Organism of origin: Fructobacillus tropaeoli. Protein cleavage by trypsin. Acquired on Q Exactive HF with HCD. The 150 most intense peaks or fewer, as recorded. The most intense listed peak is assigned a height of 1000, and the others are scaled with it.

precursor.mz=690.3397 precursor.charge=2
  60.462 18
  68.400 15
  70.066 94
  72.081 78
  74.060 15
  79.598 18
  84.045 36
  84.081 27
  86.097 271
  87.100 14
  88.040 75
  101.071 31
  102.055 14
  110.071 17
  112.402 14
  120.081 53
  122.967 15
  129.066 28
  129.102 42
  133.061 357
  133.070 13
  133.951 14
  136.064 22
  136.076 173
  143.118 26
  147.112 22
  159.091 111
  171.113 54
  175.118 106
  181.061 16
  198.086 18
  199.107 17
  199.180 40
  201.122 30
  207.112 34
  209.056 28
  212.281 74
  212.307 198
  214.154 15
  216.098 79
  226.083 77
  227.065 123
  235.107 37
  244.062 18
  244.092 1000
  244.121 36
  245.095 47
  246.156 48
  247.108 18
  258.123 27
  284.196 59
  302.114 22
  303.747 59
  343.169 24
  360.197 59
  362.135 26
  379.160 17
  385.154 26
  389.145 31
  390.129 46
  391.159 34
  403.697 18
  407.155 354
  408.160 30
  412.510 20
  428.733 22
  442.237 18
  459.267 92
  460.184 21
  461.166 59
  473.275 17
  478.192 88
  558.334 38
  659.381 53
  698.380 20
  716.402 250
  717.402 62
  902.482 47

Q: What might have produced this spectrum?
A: {"DQYAWGTVVNAR": 0.99}

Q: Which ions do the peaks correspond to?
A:
* 175.12 = y1
* 246.16 = y2
* 360.20 = y3
* 459.27 = y4
* 558.33 = y5
* 659.38 = y6
* 716.40 = y7
* 902.48 = y8
* 244.09 = b2
* 407.16 = b3
* 478.19 = b4
* 343.17 = y3-NH3
* 442.24 = y4-NH3
* 226.08 = b2-H2O
* 227.07 = b2-NH3
* 389.15 = b3-H2O
* 390.13 = b3-NH3
* 460.18 = b4-H2O
* 461.17 = b4-NH3
* 88.04 = a1
* 216.10 = a2
* 379.16 = a3
* 201.12 = int TV
* 207.11 = int YA-CO
* 235.11 = int YA
* 258.12 = int AW
* 72.08 = Imm-V
* 74.06 = Imm-T
* 84.05 = Imm-Q-NH3
* 101.07 = Imm-Q
* 136.08 = Imm-Y
* 159.09 = Imm-W
* 245.10 = b2+i
* 408.16 = b3+i
* 717.40 = y7+i

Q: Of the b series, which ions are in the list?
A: b2, b3 and b4.

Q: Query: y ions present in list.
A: y1, y2, y3, y4, y5, y6, y7 and y8.

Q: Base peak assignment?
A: What appears at m/z 244.092 is b2, namely the first 2 residues (DQ), charge 1+.